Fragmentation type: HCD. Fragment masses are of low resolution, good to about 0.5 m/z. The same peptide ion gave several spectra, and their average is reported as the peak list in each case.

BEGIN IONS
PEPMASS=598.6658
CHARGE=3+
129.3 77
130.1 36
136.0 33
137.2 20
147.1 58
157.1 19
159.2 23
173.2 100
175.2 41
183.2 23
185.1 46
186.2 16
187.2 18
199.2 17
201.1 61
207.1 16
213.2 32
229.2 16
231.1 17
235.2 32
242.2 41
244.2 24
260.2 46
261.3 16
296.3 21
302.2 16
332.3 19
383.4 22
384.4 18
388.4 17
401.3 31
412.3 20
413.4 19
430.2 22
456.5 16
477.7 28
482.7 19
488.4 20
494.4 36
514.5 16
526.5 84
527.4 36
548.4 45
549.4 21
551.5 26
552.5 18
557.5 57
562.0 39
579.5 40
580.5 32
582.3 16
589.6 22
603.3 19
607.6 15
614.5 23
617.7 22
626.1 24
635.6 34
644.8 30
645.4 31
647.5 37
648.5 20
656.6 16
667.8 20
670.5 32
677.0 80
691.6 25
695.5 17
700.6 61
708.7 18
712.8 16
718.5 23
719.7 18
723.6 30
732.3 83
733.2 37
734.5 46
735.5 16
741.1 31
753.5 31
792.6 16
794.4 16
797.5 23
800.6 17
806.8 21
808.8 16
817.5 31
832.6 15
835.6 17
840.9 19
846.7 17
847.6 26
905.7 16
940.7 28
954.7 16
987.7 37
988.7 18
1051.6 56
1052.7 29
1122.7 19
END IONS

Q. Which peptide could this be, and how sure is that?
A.
1) LSIQTEAPHM[Oxidation]LPSILK - 0.99

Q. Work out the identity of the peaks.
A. 147.1 (y(1)), 260.2 (y(2)), 187.2 (y(3)(2+)), 557.5 (y(5)), 670.5 (y(6)), 817.5 (y(7)), 954.7 (y(8)), 477.7 (y(8)(2+)), 1051.6 (y(9)), 526.5 (y(9)(2+)), 1122.7 (y(10)), 562.0 (y(10)(2+)), 677.0 (y(12)(2+)), 741.1 (y(13)(2+)), 494.4 (y(13)(3+)), 797.5 (y(14)(2+)), 840.9 (y(15)(2+)), 201.1 (b(2)), 242.2 (y(2)-H2O), 183.2 (b(2)-H2O), 296.3 (b(3)-H2O), 173.2 (a(2)), 1052.7 (y(9) iso1)

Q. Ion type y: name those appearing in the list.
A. y1, y2, y3, y5, y6, y7, y8, y9, y10, y12, y13, y14 and y15.

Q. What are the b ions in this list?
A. b2.

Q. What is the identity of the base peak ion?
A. What appears at m/z 173.2 is a(2), namely the first 2 residues (LS), charge 1+, minus CO.